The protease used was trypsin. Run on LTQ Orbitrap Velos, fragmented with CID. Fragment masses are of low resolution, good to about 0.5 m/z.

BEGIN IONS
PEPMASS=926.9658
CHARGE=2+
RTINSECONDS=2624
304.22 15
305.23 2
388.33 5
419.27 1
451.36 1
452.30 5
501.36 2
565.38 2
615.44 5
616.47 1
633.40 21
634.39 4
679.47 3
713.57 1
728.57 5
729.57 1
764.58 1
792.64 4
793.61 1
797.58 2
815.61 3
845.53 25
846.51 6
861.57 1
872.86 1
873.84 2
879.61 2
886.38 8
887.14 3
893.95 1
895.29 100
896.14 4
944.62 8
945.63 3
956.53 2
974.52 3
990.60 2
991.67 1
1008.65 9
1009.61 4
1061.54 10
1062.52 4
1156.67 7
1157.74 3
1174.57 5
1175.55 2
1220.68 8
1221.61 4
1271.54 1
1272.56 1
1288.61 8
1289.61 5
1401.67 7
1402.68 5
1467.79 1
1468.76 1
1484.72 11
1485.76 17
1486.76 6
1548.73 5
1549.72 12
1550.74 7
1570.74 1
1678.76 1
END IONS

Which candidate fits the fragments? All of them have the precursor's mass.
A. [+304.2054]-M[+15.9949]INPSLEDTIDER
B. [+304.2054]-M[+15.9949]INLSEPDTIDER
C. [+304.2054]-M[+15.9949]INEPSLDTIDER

The answer is [+304.2054]-M[+15.9949]INLSEPDTIDER, option B.

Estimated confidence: 0.99
Identified fragments:
ion	m/z
y2	304.22
y3	419.27
b1	452.30
b2	565.38
y5-H2O	615.44
y5-H2O isotope	616.47
y5	633.40
y5 isotope	634.39
b3	679.47
b4	792.64
b4 isotope	793.61
y7	845.53
y7 isotope	846.51
b5-H2O	861.57
y8-H2O	956.53
y8	974.52
b6-H2O	990.60
b6	1008.65
b6 isotope	1009.61
y9	1061.54
y9 isotope	1062.52
y10-H2O	1156.67
y10-H2O isotope	1157.74
y10	1174.57
y10 isotope	1175.55
b8	1220.68
b8 isotope	1221.61
y11	1288.61
y11 isotope	1289.61
y12	1401.67
y12 isotope	1402.68
b11	1549.72
b11 isotope	1550.74